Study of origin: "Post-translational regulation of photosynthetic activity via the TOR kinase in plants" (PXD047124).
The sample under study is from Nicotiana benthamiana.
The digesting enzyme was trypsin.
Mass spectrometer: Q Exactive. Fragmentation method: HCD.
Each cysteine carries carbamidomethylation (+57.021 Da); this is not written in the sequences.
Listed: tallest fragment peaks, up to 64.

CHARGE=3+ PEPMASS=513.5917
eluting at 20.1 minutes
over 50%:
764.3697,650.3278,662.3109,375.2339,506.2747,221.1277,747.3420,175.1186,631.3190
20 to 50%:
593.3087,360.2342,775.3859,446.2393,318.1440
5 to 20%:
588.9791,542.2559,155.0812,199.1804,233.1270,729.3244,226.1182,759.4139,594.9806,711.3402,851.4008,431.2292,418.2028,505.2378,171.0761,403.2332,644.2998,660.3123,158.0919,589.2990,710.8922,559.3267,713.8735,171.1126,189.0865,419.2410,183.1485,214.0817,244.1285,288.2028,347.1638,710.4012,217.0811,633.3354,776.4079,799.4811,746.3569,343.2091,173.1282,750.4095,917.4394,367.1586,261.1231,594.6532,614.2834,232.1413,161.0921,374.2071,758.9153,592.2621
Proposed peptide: TDKPYGINGSMSLR
Est. probability: 0.99
Monoisotopic mass: 1537.7559 Da; Explained intensity: 53%; Bonds covered: 9 of 13; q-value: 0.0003; Neutral mass: 1537.753 Da; Order taken from the database: T1-D2, K3-G6
Fragment annotation:
764.37 y7
650.33 y6
662.31 b6
375.23 y3
506.27 y4
747.34 y7-NH3
175.12 y1
593.31 y5
446.24 int. KPYG
318.14 int. PYG
233.13 int. PY-CO
431.23 int. PYGI
644.30 b6-H2O
158.09 y1-NH3
171.11 int. GI
189.09 a2
244.13 int. DK
288.20 y2
217.08 b2
746.36 y7-H2O
261.12 int. PY